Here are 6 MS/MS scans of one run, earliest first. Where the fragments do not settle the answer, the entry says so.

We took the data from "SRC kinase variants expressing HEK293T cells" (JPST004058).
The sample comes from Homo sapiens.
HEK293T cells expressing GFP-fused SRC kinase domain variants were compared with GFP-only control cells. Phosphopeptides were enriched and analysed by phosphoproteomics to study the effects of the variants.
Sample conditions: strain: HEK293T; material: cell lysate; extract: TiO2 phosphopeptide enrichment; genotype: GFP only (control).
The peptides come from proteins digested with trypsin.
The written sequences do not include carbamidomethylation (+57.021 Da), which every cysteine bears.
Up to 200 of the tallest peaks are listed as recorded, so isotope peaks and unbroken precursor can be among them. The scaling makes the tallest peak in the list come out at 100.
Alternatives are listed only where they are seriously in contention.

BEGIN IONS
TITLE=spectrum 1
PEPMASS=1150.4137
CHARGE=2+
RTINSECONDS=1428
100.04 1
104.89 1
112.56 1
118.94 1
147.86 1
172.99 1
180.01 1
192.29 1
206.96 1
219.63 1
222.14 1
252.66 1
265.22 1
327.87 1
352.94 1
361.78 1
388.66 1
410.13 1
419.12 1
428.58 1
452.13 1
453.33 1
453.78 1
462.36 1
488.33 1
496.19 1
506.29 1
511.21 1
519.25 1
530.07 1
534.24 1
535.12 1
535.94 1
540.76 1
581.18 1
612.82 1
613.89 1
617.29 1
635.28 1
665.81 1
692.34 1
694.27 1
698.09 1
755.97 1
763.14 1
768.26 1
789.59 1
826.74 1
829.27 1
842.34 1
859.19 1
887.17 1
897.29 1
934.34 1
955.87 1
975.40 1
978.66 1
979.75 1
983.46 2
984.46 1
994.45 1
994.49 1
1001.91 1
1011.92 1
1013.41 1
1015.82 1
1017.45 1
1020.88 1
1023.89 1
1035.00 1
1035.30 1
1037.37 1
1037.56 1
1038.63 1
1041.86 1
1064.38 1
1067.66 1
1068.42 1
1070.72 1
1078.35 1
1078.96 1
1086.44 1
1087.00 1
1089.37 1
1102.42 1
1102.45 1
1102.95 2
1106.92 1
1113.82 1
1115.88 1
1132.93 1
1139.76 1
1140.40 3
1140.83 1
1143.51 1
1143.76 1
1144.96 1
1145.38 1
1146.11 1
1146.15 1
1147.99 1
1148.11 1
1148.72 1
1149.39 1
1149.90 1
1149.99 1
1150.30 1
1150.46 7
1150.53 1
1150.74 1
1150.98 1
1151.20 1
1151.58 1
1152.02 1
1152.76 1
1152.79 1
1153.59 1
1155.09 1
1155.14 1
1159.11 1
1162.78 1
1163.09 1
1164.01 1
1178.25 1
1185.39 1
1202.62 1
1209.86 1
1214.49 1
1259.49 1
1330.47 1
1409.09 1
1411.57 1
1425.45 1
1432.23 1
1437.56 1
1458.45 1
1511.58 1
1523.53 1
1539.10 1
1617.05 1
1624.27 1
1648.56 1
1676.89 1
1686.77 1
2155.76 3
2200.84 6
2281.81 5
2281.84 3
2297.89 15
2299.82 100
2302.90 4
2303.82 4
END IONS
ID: GSDSSLSGNS(ph)DGGEEFCEEEK - very weak, 20%; else GSDSSLS(ph)GNSDGGEEFCEEEK - very weak, 15%; else GSDSS(ph)LSGNSDGGEEFCEEEK - very weak, 15%; else GSDS(ph)SLSGNSDGGEEFCEEEK - very weak, 10%
Same sequence; the site is what is uncertain.
Neutral mass: 2298.813 Da
Annotated peaks under the best match: prec+ (2299.82), y19+ (2155.76), y4+ (534.24), y18++ (1020.88), y5+ (694.27), y14-H2O+ (1648.56), y13-H3PO4+ (1511.58), b14+ (1330.47)

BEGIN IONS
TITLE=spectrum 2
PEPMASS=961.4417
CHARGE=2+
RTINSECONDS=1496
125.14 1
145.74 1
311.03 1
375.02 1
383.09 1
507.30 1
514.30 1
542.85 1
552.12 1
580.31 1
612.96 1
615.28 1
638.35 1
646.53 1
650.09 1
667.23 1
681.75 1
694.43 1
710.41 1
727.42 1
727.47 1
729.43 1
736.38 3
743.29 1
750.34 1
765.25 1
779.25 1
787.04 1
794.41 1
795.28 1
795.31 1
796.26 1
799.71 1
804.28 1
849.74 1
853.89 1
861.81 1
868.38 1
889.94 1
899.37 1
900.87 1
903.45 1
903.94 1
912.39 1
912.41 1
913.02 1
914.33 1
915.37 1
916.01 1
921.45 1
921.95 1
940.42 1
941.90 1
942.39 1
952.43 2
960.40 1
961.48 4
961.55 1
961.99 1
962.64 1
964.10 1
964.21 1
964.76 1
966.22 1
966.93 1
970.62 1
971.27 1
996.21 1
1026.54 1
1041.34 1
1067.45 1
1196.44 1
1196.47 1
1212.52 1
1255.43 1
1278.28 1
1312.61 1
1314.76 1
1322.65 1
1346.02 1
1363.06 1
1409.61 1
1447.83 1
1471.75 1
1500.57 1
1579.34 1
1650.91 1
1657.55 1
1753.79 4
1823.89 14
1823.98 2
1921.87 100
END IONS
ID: APS(ph)DSSLGTPSDGRPELR - weak, 50%
Neutral mass: 1920.869 Da
Annotated peaks: prec+ (1921.87), y16+ (1753.79), y14++ (736.38), prec-H2O++ (952.43), y16-H2O++ (868.38), y6+ (727.42), b8+ (795.28), y6-NH3+ (710.41), y4+ (514.30), y9+ (1026.54), y14+ (1471.75)

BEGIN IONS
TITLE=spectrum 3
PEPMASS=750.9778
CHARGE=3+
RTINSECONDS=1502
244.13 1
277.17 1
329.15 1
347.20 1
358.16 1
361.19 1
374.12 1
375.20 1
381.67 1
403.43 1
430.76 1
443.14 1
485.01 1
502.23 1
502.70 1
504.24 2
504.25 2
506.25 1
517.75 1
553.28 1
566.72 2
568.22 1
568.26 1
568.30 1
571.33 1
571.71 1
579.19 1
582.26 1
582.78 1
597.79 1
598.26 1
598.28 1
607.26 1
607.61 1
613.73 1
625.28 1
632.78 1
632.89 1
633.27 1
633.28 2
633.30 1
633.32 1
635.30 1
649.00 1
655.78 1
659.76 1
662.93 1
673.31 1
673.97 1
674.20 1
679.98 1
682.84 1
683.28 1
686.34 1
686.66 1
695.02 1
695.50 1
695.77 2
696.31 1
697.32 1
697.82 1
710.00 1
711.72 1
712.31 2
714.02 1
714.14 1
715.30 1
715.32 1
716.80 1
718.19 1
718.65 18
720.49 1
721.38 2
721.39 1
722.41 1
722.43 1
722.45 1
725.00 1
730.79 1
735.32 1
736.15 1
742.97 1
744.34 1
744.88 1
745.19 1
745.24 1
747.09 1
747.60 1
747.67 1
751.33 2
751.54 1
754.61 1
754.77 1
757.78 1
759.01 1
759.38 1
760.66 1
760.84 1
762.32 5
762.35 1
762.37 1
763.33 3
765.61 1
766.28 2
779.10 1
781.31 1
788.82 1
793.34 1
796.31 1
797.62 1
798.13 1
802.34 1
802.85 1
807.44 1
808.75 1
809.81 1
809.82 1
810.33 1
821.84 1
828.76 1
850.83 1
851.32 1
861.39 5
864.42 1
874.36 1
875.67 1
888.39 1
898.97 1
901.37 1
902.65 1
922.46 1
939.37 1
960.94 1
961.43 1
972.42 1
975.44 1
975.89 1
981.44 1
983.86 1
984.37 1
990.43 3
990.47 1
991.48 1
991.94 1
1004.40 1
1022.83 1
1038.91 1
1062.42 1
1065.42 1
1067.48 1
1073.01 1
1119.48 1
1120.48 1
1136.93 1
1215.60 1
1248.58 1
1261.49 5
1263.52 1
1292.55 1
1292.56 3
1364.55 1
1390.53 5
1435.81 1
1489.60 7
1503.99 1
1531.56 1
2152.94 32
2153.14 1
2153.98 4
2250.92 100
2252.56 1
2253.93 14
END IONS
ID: KRS(ph)VAVS(ph)DEEEVEEEAER - strong, 90%
Monoisotopic mass: 2249.9090 Da
Intensity explained: 52%
Species: Homo sapiens
Neutral mass: 2249.912 Da
Annotated peaks: prec+ (2250.92), b12+ (1489.60), y6+ (762.32), b10+ (1261.49), y7+ (861.39), b11+ (1390.53), y6+ iso1 (763.33), b11-H3PO4+ (1292.56), y8+ (990.43), y4+ (504.24), b11++ (695.77), y5+ (633.28), b6+ (721.38), b9++ (566.72), b12-H3PO4++ (696.31), b6++ (361.19), b13-H3PO4++ (760.84), y6++ (381.67), y14++ (850.83), y9+ (1119.48), y8-H2O+ (972.42), b10-H3PO4++ (582.26), y12-H3PO4++ (716.80), y16++ (983.86), y16++ iso1 (984.37), b17++ (1038.91), b14++ (874.36), y3+ (375.20), b13++ (809.82)

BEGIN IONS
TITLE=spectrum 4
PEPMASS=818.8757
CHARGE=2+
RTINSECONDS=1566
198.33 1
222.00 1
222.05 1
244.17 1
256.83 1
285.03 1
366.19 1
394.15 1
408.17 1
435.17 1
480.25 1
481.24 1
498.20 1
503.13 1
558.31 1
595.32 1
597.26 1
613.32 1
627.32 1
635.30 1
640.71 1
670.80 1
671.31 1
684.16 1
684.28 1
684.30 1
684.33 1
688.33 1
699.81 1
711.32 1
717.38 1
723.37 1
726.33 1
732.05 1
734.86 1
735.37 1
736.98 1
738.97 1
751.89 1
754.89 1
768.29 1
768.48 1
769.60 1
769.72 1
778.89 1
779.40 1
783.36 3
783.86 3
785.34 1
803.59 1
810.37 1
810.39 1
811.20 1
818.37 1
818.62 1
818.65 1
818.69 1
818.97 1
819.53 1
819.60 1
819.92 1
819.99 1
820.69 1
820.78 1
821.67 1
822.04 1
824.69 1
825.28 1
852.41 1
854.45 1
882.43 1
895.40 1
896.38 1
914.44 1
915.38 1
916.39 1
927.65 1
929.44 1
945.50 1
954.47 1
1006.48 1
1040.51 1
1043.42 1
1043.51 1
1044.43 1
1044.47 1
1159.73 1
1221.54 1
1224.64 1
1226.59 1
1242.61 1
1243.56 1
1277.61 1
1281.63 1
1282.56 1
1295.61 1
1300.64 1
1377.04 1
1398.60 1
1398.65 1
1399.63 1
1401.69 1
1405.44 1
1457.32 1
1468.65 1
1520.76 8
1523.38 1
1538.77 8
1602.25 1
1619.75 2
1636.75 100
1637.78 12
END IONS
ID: APAGPSLEETSVSS(ph)PK - weak, 50%; else APAGPSLEETS(ph)VSSPK - very weak, 15%; else APAGPSLEETSVS(ph)SPK - very weak, 10%; else APAGPSLEET(ph)SVSSPK - very weak, 5%
Same sequence; the site is what is uncertain.
Species: Homo sapiens
Neutral mass: 1635.737 Da
Annotated peaks under the best match: prec+ (1636.75), y15++ (783.36), y15++ iso1 (783.86), y12++ (670.80), prec-NH3++ (810.37), y2+ (244.17), y14+ (1468.65), b6+ (481.24), y6+ (684.30), b9+ (852.41), y12++ iso1 (671.31), y9+ (1043.42), b8+ (723.37), y12-H3PO4+ (1242.61), y5+ (597.26), y14-NH3++ (726.33), y9+ iso1 (1044.43), b14-H3PO4+ (1295.61), y8-H2O+ (896.38), y11+ (1243.56), b13+ (1226.59), b11+ (1040.51), y4+ (498.20), y7+ (785.34)

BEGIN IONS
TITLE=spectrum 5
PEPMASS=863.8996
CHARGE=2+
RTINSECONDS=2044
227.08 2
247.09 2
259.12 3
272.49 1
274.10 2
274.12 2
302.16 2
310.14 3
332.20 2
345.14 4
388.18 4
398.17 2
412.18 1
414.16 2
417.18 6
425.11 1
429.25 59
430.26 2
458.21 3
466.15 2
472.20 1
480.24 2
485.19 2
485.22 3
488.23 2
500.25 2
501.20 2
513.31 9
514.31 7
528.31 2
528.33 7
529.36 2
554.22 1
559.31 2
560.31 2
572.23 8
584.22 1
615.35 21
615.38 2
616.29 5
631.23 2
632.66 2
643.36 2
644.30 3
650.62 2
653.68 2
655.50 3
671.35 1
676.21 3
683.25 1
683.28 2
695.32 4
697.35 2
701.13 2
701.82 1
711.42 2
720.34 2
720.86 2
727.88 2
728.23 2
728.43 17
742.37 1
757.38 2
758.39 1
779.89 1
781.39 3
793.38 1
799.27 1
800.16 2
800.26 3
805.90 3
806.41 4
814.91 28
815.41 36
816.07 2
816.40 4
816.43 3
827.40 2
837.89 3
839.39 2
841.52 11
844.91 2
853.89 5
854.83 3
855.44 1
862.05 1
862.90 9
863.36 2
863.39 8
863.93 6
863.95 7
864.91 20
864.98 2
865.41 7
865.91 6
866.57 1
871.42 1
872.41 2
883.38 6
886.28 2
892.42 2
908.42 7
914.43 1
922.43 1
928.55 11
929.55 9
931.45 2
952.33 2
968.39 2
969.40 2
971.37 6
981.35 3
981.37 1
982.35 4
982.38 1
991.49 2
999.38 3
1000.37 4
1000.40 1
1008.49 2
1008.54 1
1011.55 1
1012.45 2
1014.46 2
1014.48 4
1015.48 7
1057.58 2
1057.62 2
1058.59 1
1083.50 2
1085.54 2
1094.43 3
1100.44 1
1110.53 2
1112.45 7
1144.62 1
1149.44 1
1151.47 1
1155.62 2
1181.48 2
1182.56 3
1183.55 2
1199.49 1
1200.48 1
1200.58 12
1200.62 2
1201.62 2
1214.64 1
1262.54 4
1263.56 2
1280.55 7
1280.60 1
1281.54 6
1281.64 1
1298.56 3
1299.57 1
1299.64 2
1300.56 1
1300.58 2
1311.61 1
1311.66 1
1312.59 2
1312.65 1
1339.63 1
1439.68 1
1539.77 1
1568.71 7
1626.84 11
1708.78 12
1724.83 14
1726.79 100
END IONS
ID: ASEGAS(ph)SESLLSVPGQK - moderate, 65%; else ASEGASS(ph)ESLLSVPGQK - very weak, 35%
Same sequence; the site is what is uncertain.
Species: Homo sapiens
Neutral mass: 1725.785 Da
Annotated peaks under the best match: prec+ (1726.79), y4+ (429.25), prec-H3PO4++ iso1 (815.41), prec-H3PO4++ (814.91), y6+ (615.35), y7+ (728.43), b13-H3PO4+ (1200.58), y9+ (928.55), y8+ (841.52), y9+ iso1 (929.55), b7-H3PO4+ (572.23), b13-H2O+ (1280.55), y15+ (1568.71), b11+ (1112.45), a10+ (971.37), b13-H2O+ iso1 (1281.54), b4+ (345.14), b11-H3PO4+ (1014.48), b10-H2O+ iso1 (982.35), b10+ (999.38), b10-H2O+ (981.35), b11-H2O+ (1094.43), b13+ (1298.56), internal-SEG (274.10), y5+ (528.31), b12-H2O+ (1181.48), b6-H3PO4+ (485.19), b5-H2O+ (398.17), y10+ (1057.58), y14++ (720.34), y3+ (332.20), b9+ (886.28), b13+ iso1 (1299.57), y11+ (1144.62), b12+ (1199.49), y12+ (1311.61), y14+ (1439.68), b12+ iso1 (1200.48), y14-H3PO4++ (671.35)

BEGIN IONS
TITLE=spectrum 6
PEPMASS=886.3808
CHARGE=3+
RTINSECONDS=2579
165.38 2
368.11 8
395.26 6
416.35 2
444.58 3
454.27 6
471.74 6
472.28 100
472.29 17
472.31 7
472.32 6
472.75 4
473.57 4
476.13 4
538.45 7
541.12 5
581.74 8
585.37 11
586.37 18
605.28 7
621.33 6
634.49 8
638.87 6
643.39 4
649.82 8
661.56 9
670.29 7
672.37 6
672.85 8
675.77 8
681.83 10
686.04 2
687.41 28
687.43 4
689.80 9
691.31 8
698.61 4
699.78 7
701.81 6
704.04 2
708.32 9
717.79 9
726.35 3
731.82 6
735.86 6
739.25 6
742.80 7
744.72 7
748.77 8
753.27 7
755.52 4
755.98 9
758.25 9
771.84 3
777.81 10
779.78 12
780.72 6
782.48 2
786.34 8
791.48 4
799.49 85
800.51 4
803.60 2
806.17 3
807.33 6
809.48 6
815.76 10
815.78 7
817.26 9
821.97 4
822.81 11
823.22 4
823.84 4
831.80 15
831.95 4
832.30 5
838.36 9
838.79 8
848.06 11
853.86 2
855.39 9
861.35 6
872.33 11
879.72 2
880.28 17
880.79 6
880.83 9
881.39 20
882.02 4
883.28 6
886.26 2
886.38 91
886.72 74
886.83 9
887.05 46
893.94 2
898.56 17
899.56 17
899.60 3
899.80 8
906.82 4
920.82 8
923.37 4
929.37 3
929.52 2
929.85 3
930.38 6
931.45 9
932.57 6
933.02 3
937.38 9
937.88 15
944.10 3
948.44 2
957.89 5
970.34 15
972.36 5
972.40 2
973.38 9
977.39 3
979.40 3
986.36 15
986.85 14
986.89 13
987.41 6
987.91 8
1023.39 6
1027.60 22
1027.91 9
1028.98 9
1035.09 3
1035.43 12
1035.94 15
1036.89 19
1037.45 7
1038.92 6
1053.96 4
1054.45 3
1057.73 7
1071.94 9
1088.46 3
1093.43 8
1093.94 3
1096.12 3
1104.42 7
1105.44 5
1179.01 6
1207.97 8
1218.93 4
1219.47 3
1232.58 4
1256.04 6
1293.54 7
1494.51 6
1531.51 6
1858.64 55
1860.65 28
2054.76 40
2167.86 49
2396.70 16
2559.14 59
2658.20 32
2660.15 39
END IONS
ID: ALSS(ph)LHGDDQDS(ph)EDEVLTIPEVK - weak, 55%; else ALS(ph)SLHGDDQDS(ph)EDEVLTIPEVK - weak, 40%
Same sequence; the site is what is uncertain.
Species: Homo sapiens
Neutral mass: 2656.121 Da
Annotated peaks under the best match: y4+ (472.28), prec+++ (886.38), y7+ (799.49), prec+++ iso1 (886.72), b16+ (1858.64), b19-H2O+ (2167.86), prec+++ iso2 (887.05), b18-H2O+ (2054.76), y9+ (1027.60), b18++ (1036.89), y8+ (898.56), b15++ (880.28), y8+ iso1 (899.56), b17-H3PO4++ iso1 (937.88), b17++ (986.36), b17++ iso1 (986.85), y5+ (585.37), b14++ (815.76), b13++ (758.25), b16-H3PO4++ (880.83), b17-H3PO4++ (937.38), b19++ (1093.43), b16-H2O++ (920.82), b10+ (1104.42), y22++ (1293.54), b8+ (861.35), b15++ iso1 (880.79), b5-H3PO4+ (454.27), internal-S(ph)EDE (541.12), b19++ iso1 (1093.94), b11+ (1219.47)